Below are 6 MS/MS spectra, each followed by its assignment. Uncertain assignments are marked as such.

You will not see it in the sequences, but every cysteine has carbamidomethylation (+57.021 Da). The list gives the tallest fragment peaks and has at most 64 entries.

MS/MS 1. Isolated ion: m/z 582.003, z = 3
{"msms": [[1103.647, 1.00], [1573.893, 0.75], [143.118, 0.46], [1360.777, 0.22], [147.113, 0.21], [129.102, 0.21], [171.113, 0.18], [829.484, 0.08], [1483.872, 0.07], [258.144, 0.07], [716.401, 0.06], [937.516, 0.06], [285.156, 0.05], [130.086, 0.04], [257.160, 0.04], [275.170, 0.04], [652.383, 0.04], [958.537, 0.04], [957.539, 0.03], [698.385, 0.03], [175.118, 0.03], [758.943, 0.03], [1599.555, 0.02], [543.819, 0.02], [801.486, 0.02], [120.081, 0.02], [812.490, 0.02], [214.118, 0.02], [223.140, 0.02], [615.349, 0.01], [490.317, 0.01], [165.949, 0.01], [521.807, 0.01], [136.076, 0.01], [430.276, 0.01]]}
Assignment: AVGGVGPRIPGPGAQAAIR
Confidence: high
Alternative assignments: none in contention
Mods: none
Share of listed intensity explained: 48%
Protein match: Small ribosomal subunit protein uS11 (rps11p, A0A060HQE8)
Stretches of unproven order: A1-V2, P7-I9, P10-Q15, A16-I18
Assignments: a2 143.12 | b2 171.11 | y1 175.12 | internal VGG 214.12 | a4 257.16 | b4 285.16 | y4 430.28 | y13++ 652.38 | y16++ 758.94 | y10 937.52 | y14 1360.78 | y17 1573.89

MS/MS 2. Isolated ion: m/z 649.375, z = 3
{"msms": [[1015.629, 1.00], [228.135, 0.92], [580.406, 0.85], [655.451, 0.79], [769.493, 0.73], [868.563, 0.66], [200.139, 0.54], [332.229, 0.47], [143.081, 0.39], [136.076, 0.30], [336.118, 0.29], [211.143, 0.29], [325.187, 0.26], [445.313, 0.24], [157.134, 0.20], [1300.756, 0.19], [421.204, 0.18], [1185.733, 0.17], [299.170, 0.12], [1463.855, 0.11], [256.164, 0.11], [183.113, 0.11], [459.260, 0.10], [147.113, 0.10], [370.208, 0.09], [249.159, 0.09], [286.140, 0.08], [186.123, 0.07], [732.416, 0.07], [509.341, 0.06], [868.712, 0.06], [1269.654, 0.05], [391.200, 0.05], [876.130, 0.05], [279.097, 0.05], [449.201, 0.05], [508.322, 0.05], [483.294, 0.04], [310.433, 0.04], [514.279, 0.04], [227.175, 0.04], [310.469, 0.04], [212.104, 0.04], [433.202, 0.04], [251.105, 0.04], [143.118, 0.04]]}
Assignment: AALNLYDGLFVNPLIGKK
Confidence: very high
Alternative assignments: none in contention
Mods: none
Share of listed intensity explained: 80%
Protein match: Sulfate adenylyltransferase (sat, A0A060HJQ1)
Stretches of unproven order: G8-L9, P13-L14, G16-K17
Assignments: immonium Y 136.08 | b2 143.08 | y1 147.11 | internal GK 186.12 | internal LN-CO 200.14 | internal PL 211.14 | internal NP 212.10 | internal LI 227.18 | internal LN 228.14 | b3 256.16 | internal YD 279.10 | internal DGL 286.14 | internal ALN 299.17 | internal NPL 325.19 | y3 332.23 | internal YDG 336.12 | b4 370.21 | internal NLY 391.20 | y4 445.31 | internal LYDG 449.20 | b5 483.29 | y9++ 508.32 | internal PLIGK 509.34 | y6 655.45 | y13++ 732.42 | y7 769.49 | y8 868.56 | y9 1015.63 | y11 1185.73 | y12 1300.76

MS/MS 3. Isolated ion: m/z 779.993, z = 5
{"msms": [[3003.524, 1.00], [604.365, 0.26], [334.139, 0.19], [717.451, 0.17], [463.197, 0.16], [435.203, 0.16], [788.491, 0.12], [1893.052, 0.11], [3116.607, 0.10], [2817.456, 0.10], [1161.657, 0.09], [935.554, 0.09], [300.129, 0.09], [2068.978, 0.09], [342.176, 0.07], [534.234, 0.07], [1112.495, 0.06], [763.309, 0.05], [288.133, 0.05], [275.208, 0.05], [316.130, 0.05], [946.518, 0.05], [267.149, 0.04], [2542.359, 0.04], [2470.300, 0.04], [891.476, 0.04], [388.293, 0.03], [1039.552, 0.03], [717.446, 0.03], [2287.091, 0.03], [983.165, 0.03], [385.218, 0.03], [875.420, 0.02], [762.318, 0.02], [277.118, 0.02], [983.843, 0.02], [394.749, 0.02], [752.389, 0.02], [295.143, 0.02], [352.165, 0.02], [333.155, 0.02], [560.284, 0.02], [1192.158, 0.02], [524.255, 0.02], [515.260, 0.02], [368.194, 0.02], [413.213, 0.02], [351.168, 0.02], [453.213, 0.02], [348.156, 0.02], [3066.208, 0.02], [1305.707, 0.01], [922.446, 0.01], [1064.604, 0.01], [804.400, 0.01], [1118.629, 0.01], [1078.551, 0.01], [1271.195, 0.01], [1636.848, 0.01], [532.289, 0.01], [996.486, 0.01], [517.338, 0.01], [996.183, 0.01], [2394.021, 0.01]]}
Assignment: EGFFANNIGEFEASFSKEPRPHVGSPEFAISELKK
Confidence: very high
Alternative assignments: none in contention
Mods: none
Share of listed intensity explained: 78%
Protein match: Putative CRISPR-associated protein Cas7 (cas7-2, A0A060HTS9)
Stretches of unproven order: E1-F3, F4-N7, G9-E10, F11-E12, S16-E18, P19-V23, G24-S25
Assignments: internal FF-CO 267.15 | y2 275.21 | internal EF 277.12 | internal FF 295.14 | internal ANN 300.13 | b3-H2O 316.13 | internal FAN 333.16 | b3 334.14 | internal NNI 342.18 | internal FEA 348.16 | internal GFF 352.17 | y3 388.29 | y7++ 394.75 | internal ANNI 413.21 | b4-H2O 463.20 | y4 517.34 | b5-H2O 534.23 | y5 604.37 | y6 717.45 | b7-H2O 762.32 | b7-NH3 763.31 | y7 788.49 | b8-H2O 875.42 | y8 935.55 | y17++ 946.52 | y28+++ 1039.55 | y9 1064.60 | y20++ 1118.63 | y10 1161.66 | y21++ 1192.16 | y23++ 1271.20 | y12 1305.71 | y22 2470.30 | y25 2817.46 | y27 3003.52 | y28 3116.61

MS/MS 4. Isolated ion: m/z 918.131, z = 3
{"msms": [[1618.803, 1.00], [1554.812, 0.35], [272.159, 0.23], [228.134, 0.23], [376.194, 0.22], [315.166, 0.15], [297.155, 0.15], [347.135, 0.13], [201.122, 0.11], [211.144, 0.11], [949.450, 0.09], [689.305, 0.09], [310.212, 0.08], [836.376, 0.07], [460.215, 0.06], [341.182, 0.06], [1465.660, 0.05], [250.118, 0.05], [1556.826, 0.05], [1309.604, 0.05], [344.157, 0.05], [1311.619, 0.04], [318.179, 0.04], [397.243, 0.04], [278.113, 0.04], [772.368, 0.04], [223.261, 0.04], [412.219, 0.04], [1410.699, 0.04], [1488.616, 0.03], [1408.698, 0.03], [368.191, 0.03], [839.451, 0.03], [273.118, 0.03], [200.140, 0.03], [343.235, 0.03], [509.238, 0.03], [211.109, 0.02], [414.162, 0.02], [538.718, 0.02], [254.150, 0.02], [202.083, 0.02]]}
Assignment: LNSAASLNYSIPIVSCLLFSM(+15.99)HNGK
Confidence: high
Alternative assignments: none in contention
Mods: oxidation on M21
Share of listed intensity explained: 78%
Protein match: Fructose-1,6-bisphosphate aldolase/phosphatase (fbp, A0A060HR72)
Stretches of unproven order: L1-N2, A4-I11, P12-I13, S15-L17, S20-H22, N23-K25
Assignments: a2 200.14 | internal SL 201.12 | internal NS 202.08 | b2-NH3 211.11 | internal IP 211.14 | b2 228.13 | internal NY-CO 250.12 | internal ASL-H2O 254.15 | internal ASL 272.16 | internal NSA 273.12 | internal NY 278.11 | b3-H2O 297.16 | internal PIV 310.21 | b3 315.17 | y3 318.18 | internal NSAA 344.16 | b4-H2O 368.19 | internal PIVS 397.24 | y6 689.31 | y7 836.38 | y8 949.45 | y11 1309.60 | y24-NH3++ 1311.62 | y12 1408.70 | y14-CH4SO 1554.81 | y14 1618.80

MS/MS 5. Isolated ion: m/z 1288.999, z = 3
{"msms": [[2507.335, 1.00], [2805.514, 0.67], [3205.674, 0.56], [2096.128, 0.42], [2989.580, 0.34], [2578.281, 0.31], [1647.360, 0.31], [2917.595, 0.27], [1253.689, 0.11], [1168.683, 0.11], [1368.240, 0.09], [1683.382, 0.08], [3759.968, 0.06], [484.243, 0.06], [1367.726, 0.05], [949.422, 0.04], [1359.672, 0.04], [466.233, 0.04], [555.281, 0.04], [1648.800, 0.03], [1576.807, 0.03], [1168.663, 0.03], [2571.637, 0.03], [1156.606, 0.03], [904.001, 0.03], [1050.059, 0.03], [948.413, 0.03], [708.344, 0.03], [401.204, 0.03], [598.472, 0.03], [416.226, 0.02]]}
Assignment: ADITTASGCAIANIPVVDLPEEMAKEPLSSLVRPGSR
Confidence: low
Alternative assignments: none in contention
Assignments: b4 401.20 | y4 416.23 | b5-H2O 484.24 | b6-H2O 555.28 | b10 948.41 | y11 1168.68 | y23++ 1253.69 | b14 1359.67 | b32++ 1647.36 | y19 2096.13 | y27 2917.60 | y30 3205.67

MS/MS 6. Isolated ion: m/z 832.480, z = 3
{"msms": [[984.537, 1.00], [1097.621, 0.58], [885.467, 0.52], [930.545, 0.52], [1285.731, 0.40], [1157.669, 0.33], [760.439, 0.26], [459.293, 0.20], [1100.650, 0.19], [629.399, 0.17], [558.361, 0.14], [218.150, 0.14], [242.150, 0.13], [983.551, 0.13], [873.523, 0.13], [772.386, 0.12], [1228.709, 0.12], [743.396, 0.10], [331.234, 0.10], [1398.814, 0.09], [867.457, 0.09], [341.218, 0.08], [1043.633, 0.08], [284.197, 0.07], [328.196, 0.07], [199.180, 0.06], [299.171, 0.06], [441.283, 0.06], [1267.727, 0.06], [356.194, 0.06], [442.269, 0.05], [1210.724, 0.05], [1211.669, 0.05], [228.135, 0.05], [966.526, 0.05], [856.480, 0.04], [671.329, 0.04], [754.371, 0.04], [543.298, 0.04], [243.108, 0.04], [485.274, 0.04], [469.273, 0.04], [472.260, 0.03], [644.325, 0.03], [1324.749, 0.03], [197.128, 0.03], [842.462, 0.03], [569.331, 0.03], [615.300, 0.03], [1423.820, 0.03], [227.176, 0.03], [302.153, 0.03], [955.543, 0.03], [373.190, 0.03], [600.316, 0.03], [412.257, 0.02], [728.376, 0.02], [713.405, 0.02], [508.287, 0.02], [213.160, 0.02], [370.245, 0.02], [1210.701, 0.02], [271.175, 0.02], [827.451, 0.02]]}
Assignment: AAVKDGETLVIIGAGGLGLMAVQIAK
Confidence: very high
Alternative assignments: none in contention
Mods: none
Share of listed intensity explained: 86%
Protein match: NAD-dependent alcohol dehydrogenase (adh2, A0A060HK42)
Stretches of unproven order: A1-V3, G6-T8, A25-K26
Assignments: internal II-CO 199.18 | internal LV 213.16 | y2 218.15 | internal II 227.18 | internal VQ 228.14 | b3 242.15 | internal GAGG 243.11 | internal IIG 284.20 | internal AVQ 299.17 | internal GLM 302.15 | y3 331.23 | internal VQI 341.22 | b4 370.25 | internal GLMA 373.19 | internal AVQI 412.26 | y4-H2O 441.28 | y4-NH3 442.27 | y4 459.29 | b5 485.27 | y5 558.36 | y6 629.40 | b8-H2O 754.37 | y7 760.44 | b8 772.39 | b9-H2O 867.46 | y8 873.52 | b9 885.47 | y9 930.55 | b10-H2O 966.53 | b10 984.54 | y10 1043.63 | b11 1097.62 | y11 1100.65 | y12 1157.67 | b12 1210.70 | y13 1228.71 | b13 1267.73 | y14 1285.73 | y15 1398.81

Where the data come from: This one is from Nitrososphaera viennensis EN76. The study examines how the soil ammonia-oxidizing archaeon Nitrososphaera viennensis responds to copper limitation induced by the chelator TETA. Transcriptomics compared copper-limited and copper-replete cultures. Proteomics covered only two copper-limited cultures harvested on day 13, with no control proteomes. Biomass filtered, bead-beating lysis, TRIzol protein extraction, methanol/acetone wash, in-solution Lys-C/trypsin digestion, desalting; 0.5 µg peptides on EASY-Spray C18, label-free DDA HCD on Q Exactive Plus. Proteins were subjected to digestion with trypsin. Acquisition was done on Q Exactive Plus. Fragment m/z values are singly charged equivalents where a charge could be assigned, and as recorded otherwise.